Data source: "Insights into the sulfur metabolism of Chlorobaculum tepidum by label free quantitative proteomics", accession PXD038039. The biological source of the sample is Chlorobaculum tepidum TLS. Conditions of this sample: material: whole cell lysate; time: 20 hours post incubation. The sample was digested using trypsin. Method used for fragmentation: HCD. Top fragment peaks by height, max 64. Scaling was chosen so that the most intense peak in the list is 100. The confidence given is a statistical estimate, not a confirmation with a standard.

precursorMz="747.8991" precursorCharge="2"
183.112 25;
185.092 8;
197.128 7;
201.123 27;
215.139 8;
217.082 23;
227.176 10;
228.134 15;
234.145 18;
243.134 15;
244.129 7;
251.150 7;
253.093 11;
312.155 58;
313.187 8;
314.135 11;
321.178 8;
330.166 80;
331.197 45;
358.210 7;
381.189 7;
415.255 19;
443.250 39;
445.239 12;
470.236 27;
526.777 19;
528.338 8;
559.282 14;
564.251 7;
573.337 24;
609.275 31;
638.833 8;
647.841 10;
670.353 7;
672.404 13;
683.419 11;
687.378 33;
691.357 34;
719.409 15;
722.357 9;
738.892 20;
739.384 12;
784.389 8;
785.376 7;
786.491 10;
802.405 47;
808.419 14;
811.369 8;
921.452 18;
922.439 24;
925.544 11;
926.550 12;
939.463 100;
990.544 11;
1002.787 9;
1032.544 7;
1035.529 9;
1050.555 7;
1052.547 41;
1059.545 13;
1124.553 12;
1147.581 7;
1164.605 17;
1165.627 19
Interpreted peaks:
y2	234.15
y3	331.20
y4	445.24
y5	559.28
y6	687.38
y7	802.41
y8	939.46
y8²⁺	470.24
y9	1052.55
y9²⁺	526.78
y10	1165.63
y11²⁺	647.84
y12²⁺	691.36
b2	201.12
b3	330.17
b4	443.25
b7	808.42
b9	1050.56
b10	1164.61
y3-H2O	313.19
y6-NH3	670.35
y7-H2O	784.39
y7-NH3	785.38
y8-H2O	921.45
y8-NH3	922.44
y9-NH3	1035.53
y11-H2O²⁺	638.83
b2-H2O	183.11
b3-H2O	312.16
b9-H2O	1032.54
b10-NH3	1147.58
a4	415.26
prec-H2O²⁺	738.89
prec-NH3²⁺	739.38
int. PS	185.09
int. EL-CO	215.14
int. SE	217.08
int. LI	227.18
int. EL	243.13
int. DK	244.13
int. IH	251.15
int. HD	253.09
int. HDK	381.19
ID: ISELIHDKNNPSK - very strong
Mods: none | Chemical formula: C64H107N19O22 | Calculated monoisotopic mass: 1493.7838 Da | Precursor error: -0.1 ppm | Matched intensity: 79% | Observed mass: 1493.784 Da | Termini: one end was not made by the enzyme | Residues the ladder does not order: S12-K13